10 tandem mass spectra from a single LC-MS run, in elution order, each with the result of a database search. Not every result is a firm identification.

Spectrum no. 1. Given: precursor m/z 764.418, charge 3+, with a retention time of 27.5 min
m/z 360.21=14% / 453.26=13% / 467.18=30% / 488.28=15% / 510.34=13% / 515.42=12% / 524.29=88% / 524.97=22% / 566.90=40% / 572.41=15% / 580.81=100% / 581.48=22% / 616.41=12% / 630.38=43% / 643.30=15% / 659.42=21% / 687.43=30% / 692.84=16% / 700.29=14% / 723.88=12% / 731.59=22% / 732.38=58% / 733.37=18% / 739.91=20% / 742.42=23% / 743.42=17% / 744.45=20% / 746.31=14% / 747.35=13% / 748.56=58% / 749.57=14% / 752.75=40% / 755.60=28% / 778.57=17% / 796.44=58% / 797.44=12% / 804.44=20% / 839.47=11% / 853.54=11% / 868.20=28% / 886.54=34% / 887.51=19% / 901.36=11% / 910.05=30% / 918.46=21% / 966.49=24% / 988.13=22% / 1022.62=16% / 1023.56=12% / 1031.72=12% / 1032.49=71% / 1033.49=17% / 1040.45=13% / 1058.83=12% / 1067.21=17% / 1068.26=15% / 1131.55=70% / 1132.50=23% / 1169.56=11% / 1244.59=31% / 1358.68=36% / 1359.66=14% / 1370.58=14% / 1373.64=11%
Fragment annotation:
| m/z | ion |
|---|---|
| 360.21 | y3 |
| 804.44 | y7 |
| 918.46 | y8 |
| 1032.49 | y9 |
| 1131.55 | y10 |
| 1244.59 | y11 |
| 1358.68 | y12 |
| 748.56 | y13 2+ |
| 659.42 | b5 |
| 796.44 | b6 |
| 467.18 | b7 2+ |
| 524.29 | b8 2+ |
| 580.81 | b9 2+ |
| 630.38 | b10 2+ |
| 1373.64 | b11 |
| 687.43 | b11 2+ |
| 744.45 | b12 2+ |
| 853.54 | b14 2+ |
| 910.05 | b15 2+ |
| 966.49 | b16 2+ |
| 797.44 | b6 isotope |
| 1033.49 | y9 isotope |
| 1132.50 | y10 isotope |
| 1359.66 | y12 isotope |
Leading candidate: [+229.1629]-GATLSHHNIVNNSMLIGQR, 99%
Molecular formula: C94[13C]4H164N31[15N]O29S; Bond coverage: 11 of 18

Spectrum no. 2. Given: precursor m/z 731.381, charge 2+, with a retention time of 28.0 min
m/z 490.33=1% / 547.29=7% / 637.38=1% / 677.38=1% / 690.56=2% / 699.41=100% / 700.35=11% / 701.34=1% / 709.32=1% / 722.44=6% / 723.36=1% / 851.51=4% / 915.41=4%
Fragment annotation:
| m/z | ion |
|---|---|
| 490.33 | y3 |
| 915.41 | y6 |
| 547.29 | b3 |
| 722.44 | parent-H2O 2+ |
Leading candidate: [+229.1629]-TTDMM[+15.9949]FGGK[+229.1629], 50%; [+229.1629]-TTDM[+15.9949]MFGGK[+229.1629], 40%
Localization is not certain.

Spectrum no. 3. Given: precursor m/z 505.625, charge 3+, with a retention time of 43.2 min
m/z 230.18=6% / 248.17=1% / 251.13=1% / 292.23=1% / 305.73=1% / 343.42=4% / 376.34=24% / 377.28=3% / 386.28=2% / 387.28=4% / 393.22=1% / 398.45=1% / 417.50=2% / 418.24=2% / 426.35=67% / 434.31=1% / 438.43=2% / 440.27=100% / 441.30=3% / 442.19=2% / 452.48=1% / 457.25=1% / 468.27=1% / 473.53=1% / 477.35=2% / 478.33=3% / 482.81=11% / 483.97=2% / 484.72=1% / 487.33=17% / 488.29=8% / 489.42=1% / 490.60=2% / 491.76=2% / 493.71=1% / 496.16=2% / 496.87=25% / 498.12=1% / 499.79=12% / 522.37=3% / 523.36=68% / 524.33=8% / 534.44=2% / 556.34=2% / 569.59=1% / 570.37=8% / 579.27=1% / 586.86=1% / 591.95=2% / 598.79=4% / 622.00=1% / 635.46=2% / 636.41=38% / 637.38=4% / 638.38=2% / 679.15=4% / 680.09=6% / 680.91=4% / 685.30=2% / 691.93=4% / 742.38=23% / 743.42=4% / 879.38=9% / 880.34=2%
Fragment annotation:
| m/z | ion |
|---|---|
| 376.34 | y1 |
| 523.36 | y2 |
| 636.41 | y3 |
| 387.28 | y4 2+ |
| 685.30 | b3 |
| 742.38 | b4 |
| 879.38 | b5 |
| 440.27 | b5 2+ |
| 496.87 | b6 2+ |
| 570.37 | b7 2+ |
| 499.79 | parent-H2O 3+ |
| 377.28 | y1 isotope |
| 524.33 | y2 isotope |
| 637.38 | y3 isotope |
| 743.42 | b4 isotope |
| 880.34 | b5 isotope |
Leading candidate: [+229.1629]-INC[+125.0477]GHLFK[+229.1629], 99%
Molecular formula: C64[13C]8H113N15[15N]2O16S; Bond coverage: 5 of 7

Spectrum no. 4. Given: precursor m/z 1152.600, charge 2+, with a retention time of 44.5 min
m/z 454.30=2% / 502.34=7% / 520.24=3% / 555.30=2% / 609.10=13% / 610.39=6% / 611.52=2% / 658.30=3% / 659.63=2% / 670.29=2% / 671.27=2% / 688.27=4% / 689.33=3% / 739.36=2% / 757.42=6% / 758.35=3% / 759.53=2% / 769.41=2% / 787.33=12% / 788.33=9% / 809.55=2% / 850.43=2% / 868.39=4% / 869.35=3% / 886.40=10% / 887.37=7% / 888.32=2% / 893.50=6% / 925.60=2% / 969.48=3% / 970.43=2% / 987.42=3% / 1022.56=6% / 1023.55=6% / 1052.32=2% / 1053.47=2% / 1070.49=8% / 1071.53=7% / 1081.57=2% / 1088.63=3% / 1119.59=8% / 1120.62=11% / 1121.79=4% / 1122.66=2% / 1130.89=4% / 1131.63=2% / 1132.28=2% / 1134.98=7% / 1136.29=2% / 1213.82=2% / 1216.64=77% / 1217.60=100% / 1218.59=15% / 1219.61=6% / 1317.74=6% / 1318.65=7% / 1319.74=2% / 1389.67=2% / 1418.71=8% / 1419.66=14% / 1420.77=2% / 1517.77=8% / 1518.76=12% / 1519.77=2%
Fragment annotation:
| m/z | ion |
|---|---|
| 610.39 | y3 |
| 1022.56 | y7 |
| 1119.59 | y8 |
| 1216.64 | y9 |
| 1317.74 | y10 |
| 1418.71 | y11 |
| 1517.77 | y12 |
| 520.24 | b5 |
| 688.27 | b7 |
| 787.33 | b8 |
| 886.40 | b9 |
| 987.42 | b10 |
| 670.29 | b7-H2O |
| 769.41 | b8-H2O |
| 868.39 | b9-H2O |
| 969.48 | b10-H2O |
| 1070.49 | b11-H2O |
| 611.52 | y3 isotope |
| 689.33 | b7 isotope |
Leading candidate: [+42.0106]-SSDTSPAVVTTPPPPSMPHK[+229.1629], 99%
Molecular formula: C98[13C]4H163N24[15N]O33S; Bond coverage: 9 of 19

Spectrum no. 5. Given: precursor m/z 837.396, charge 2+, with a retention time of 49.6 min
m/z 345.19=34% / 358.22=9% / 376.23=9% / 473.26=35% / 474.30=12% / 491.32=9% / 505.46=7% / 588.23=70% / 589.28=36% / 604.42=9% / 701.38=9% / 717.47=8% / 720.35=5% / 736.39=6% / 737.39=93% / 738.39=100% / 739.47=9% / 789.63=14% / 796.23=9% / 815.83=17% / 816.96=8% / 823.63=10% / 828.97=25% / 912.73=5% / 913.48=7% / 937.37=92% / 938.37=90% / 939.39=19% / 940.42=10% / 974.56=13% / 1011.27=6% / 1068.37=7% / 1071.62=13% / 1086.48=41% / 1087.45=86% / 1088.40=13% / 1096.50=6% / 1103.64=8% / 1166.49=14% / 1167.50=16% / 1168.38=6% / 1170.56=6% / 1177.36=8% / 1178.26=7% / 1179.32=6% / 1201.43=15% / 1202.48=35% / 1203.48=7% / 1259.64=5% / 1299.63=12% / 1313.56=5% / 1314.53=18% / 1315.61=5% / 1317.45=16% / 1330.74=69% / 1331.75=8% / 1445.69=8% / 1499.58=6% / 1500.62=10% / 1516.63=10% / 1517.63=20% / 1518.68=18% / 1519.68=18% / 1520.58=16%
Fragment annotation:
| m/z | ion |
|---|---|
| 737.39 | y6 |
| 939.39 | y8 |
| 1086.48 | y9 |
| 1201.43 | y10 |
| 358.22 | b1 |
| 473.26 | b2 |
| 588.23 | b3 |
| 937.37 | b6 |
| 1166.49 | b9 |
| 1313.56 | b10 |
| 1499.58 | b11 |
| 720.35 | y6-NH3 |
| 1068.37 | y9-H2O |
| 474.30 | b2 isotope |
| 940.42 | y8 isotope |
Leading candidate: [+229.1629]-QDDFSDTGAFWR, 99%
Molecular formula: C72[13C]4H105N18[15N]O24; Bond coverage: 8 of 11

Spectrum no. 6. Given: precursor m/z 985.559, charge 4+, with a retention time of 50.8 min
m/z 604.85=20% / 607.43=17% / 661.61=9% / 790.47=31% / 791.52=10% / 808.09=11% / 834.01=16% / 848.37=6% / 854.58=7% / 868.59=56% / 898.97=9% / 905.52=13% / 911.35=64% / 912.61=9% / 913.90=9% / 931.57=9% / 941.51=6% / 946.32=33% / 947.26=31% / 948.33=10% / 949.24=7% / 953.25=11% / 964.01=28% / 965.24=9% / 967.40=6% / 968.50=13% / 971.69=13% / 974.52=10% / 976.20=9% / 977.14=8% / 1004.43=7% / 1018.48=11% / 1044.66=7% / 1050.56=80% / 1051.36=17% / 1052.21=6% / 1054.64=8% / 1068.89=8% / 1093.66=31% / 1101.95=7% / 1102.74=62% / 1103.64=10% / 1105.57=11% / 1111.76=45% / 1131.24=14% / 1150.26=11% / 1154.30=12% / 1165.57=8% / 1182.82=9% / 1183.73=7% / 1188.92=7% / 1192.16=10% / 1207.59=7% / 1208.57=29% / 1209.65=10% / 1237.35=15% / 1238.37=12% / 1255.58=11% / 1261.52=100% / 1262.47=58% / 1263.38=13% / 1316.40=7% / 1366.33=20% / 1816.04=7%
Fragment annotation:
| m/z | ion |
|---|---|
| 790.47 | y5 |
| 905.52 | y6 |
| 1018.48 | y7 |
| 946.32 | y12 2+ |
| 1102.74 | y15 2+ |
| 854.58 | y16 3+ |
| 1366.33 | y18 2+ |
| 911.35 | y18 3+ |
| 1068.89 | y20 3+ |
| 1111.76 | y21 3+ |
| 1150.26 | y22 3+ |
| 607.43 | b3 |
| 1093.66 | b5 |
| 1208.57 | b6 |
| 604.85 | b6 2+ |
| 868.59 | b9 2+ |
| 1154.30 | b14 2+ |
| 931.57 | b16 3+ |
| 1050.56 | b19 3+ |
| 1188.92 | b23 3+ |
| 1816.04 | b10-NH3 |
| 791.52 | y5 isotope |
| 1209.65 | b6 isotope |
Leading candidate: [+229.1629]-YVDEK[+229.1629]DVAK[+229.1629]PSEEEQK[+229.1629]ELDEITAK[+229.1629], 99%
Molecular formula: C160[13C]20H293N34[15N]5O57; Bond coverage: 14 of 23

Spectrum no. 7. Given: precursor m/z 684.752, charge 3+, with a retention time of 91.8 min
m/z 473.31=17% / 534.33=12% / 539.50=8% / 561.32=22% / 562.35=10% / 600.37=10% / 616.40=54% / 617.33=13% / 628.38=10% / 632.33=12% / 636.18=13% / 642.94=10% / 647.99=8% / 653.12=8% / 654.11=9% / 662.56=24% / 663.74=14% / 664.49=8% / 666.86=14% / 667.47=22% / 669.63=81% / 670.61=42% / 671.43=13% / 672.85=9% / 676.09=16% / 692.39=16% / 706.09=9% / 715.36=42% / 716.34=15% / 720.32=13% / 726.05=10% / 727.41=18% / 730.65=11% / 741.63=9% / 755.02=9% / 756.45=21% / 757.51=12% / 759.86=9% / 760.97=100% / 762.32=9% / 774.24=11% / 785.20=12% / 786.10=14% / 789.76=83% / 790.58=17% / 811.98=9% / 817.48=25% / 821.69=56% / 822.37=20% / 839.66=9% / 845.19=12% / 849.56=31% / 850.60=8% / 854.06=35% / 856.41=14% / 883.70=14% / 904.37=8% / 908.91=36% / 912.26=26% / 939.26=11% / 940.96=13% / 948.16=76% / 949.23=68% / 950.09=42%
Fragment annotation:
| m/z | ion |
|---|---|
| 534.33 | y3 |
| 720.32 | y5 |
| 539.50 | y6 2+ |
| 669.63 | y8 2+ |
| 883.70 | y12 2+ |
| 600.37 | b4 |
| 715.36 | b5 |
| 716.34 | b5 isotope |
Leading candidate: [+229.1629]-GSLLDFLK[+229.1629]GETGK[+229.1629], 90%
Molecular formula: C85[13C]12H161N18[15N]3O26; Bond coverage: 6 of 12

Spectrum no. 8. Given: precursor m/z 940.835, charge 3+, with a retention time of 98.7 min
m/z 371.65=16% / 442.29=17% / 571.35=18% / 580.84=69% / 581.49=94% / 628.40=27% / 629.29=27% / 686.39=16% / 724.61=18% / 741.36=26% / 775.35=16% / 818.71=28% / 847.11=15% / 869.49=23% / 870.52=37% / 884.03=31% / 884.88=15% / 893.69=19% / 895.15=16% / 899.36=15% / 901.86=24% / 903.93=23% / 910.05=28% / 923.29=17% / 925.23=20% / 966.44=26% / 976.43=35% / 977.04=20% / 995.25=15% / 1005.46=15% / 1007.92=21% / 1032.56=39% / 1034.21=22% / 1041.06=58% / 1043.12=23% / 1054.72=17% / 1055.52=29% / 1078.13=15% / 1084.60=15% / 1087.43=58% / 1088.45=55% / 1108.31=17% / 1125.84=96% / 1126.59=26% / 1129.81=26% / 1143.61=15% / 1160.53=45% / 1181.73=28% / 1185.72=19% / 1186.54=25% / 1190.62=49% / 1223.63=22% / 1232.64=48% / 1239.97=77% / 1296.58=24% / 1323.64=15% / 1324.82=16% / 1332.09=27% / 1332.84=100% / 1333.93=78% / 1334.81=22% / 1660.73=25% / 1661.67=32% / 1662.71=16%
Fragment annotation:
| m/z | ion |
|---|---|
| 1160.53 | y7 |
| 580.84 | y7 2+ |
| 818.71 | y11 2+ |
| 884.03 | y12 2+ |
| 976.43 | y14 2+ |
| 1125.84 | y17 2+ |
| 1239.97 | y19 2+ |
| 442.29 | b2 |
| 571.35 | b3 |
| 628.40 | b4 |
| 741.36 | b5 |
| 869.49 | b6 |
| 1054.72 | b8 |
| 1185.72 | b9 |
| 686.39 | b10 2+ |
| 1660.73 | b13 |
| 1143.61 | y7-NH3 |
| 1661.67 | b13 isotope |
Leading candidate: [+229.1629]-LVEGLQGQMWSSDWAEELRK[+229.1629], 99%
Molecular formula: C120[13C]8H200N30[15N]2O37S; Bond coverage: 10 of 19

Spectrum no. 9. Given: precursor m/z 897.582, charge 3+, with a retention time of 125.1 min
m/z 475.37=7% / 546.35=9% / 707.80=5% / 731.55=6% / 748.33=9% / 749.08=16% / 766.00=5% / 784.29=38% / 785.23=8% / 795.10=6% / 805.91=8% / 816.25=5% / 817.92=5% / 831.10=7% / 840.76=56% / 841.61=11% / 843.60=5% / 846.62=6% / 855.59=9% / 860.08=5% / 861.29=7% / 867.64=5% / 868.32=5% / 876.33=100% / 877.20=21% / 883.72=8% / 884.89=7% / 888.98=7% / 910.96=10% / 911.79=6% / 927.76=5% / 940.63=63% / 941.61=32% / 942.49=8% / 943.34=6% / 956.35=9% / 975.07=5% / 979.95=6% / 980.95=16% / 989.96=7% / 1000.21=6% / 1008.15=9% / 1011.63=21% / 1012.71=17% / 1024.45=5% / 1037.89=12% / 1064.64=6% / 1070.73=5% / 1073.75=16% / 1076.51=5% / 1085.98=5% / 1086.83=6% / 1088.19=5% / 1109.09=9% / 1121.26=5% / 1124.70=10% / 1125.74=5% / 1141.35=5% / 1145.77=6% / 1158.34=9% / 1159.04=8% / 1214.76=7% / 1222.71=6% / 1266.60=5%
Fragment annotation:
| m/z | ion |
|---|---|
| 475.37 | y2 |
| 546.35 | y3 |
| 843.60 | y6 |
| 940.63 | y7 |
| 1011.63 | y8 |
| 1124.70 | y9 |
| 1070.73 | b6 |
| 748.33 | b11 2+ |
| 784.29 | b12 2+ |
| 840.76 | b13 2+ |
| 876.33 | b14 2+ |
| 980.95 | b16 2+ |
| 1037.89 | b17 2+ |
| 1109.09 | b19 2+ |
| 1158.34 | b20 2+ |
| 1008.15 | y19-H2O 2+ |
| 941.61 | y7 isotope |
| 1125.74 | y9 isotope |
Leading candidate: [+229.1629]-AK[+229.1629]ELGLPVGTAAIAPIIAAVK[+229.1629], 99%
Molecular formula: C117[13C]12H223N26[15N]3O31; Bond coverage: 11 of 20

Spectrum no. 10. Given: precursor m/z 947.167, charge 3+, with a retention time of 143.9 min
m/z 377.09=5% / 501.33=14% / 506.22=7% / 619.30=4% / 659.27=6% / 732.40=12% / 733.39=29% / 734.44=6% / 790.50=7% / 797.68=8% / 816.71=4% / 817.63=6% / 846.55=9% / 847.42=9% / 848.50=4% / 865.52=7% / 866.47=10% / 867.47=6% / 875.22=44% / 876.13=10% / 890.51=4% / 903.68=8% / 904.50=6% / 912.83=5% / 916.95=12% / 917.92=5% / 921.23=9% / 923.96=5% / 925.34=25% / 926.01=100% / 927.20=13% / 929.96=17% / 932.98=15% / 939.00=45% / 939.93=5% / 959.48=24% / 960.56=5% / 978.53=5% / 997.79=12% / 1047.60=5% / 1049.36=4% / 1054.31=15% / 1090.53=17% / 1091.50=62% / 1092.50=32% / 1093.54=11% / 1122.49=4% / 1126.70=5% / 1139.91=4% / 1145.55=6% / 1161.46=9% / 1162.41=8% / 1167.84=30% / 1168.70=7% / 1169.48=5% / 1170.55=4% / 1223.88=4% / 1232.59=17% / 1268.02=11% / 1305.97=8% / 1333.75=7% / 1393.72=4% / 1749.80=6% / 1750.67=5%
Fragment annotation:
| m/z | ion |
|---|---|
| 377.09 | y3 |
| 506.22 | y4 |
| 619.30 | y5 |
| 733.39 | y6 |
| 846.55 | y7 |
| 959.48 | y8 |
| 1090.53 | y9 |
| 1333.75 | y12 |
| 875.22 | y16 2+ |
| 501.33 | b3 |
| 978.53 | b8 |
| 1091.50 | b9 |
| 1749.80 | b16 |
| 997.79 | b18 2+ |
| 1054.31 | b19 2+ |
| 1167.84 | b21 2+ |
| 1232.59 | b22 2+ |
| 1268.02 | b23 2+ |
| 797.68 | b14 2+ or y14 2+ |
| 734.44 | y6 isotope |
| 1092.50 | b9 isotope |
| 1750.67 | b16 isotope |
Leading candidate: [+229.1629]-VGDPPPEGLPGFNSGVMLLNLEAMR, 99%
Molecular formula: C123[13C]4H204N31[15N]O37S2; Bond coverage: 12 of 24

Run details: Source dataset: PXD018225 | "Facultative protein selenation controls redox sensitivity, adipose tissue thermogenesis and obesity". The biological material was derived from Mus musculus. Protease: trypsin. Fragmentation was carried out by CID, with LTQ Orbitrap Velos as the instrument. Fragment m/z values are accurate only to about 0.5.